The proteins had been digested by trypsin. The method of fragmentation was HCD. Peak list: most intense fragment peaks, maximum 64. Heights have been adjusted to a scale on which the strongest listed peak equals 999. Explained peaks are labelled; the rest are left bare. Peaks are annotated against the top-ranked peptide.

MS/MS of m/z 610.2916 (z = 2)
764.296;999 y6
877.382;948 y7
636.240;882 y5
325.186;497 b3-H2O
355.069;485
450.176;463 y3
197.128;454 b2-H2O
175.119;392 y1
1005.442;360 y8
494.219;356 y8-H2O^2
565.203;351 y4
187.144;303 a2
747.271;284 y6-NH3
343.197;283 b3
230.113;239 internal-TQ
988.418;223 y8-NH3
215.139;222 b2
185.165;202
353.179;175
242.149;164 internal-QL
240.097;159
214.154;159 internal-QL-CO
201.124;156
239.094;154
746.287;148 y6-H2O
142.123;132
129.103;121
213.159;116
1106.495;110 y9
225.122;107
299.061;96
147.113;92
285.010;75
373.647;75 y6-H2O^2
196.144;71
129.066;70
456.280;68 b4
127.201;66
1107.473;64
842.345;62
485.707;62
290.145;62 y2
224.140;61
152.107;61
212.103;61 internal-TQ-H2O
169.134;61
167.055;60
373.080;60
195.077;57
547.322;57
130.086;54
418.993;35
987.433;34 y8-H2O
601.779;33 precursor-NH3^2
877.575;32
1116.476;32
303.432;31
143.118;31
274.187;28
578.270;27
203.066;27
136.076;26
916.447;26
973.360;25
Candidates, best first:
1. LTQLQADC(+57.02)DR: 0.99
Monoisotopic mass: 1218.5663 Da
Precursor mass error: +1.9 ppm
Explained intensity: 72%
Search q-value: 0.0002
Observed mass: 1218.569 Da
Stretches of unproven order: none